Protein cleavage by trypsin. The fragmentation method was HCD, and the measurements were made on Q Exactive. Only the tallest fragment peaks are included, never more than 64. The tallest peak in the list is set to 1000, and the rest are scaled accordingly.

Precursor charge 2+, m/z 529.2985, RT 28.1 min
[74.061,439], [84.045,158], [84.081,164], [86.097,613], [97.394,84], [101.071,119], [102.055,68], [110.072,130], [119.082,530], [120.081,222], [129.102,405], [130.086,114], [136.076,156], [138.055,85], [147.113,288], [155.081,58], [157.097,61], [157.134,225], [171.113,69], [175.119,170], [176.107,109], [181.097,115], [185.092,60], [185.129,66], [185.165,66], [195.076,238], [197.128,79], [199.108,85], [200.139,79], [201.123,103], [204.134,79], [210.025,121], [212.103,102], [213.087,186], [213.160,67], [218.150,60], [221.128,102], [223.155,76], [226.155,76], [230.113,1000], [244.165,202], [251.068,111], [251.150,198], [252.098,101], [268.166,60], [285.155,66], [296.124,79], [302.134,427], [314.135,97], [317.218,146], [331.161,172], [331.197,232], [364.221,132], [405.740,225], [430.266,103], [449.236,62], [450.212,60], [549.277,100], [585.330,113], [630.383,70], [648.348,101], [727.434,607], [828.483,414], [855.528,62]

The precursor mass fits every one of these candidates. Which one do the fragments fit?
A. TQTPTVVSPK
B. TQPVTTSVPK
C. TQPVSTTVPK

TQTPTVVSPK, option A.

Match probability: 99%
Matched peaks:
mz,ion
74.061,a1
84.045,imm(Q-NH3)
84.081,imm(K-NH3)
101.071,imm(Q)
129.102,y1-H2O
130.086,y1-NH3
147.113,y1
212.103,b2-H2O
213.087,b2-NH3
226.155,y2-H2O
230.113,b2
244.165,y2
314.135,b3-NH3
331.161,b3
331.197,y3
364.221,y7(2+)
405.740,y8-H2O(2+)
430.266,y4
630.383,y6
727.434,y7
828.483,y8